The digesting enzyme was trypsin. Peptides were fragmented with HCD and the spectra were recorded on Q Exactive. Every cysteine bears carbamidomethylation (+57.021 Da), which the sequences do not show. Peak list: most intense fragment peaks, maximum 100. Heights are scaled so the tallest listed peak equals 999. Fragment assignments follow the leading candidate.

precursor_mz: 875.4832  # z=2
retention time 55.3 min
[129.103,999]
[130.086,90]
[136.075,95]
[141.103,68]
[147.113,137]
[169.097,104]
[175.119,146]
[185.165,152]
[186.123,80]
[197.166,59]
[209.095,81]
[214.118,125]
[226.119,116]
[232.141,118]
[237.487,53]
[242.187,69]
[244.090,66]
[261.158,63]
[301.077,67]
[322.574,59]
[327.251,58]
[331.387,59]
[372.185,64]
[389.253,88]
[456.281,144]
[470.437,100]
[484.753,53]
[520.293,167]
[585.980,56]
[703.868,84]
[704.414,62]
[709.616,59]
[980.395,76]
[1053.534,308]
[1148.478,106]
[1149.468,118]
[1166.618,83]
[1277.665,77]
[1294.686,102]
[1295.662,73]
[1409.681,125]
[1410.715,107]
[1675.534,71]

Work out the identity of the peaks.
129.103 -> y1-18, 130.086 -> y1-17, 136.075 -> immonium Y, 147.113 -> y1, 185.165 -> a2, 372.185 -> int KDQ, 389.253 -> y3, 456.281 -> b4, 520.293 -> y4, 704.414 -> y6, 1053.534 -> y9, 1166.618 -> y10, 1277.665 -> y11-17, 1294.686 -> y11

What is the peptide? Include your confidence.
VLKDQIGYEALMNKK 99%

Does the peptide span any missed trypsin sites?
2 missed, following K3 and K14.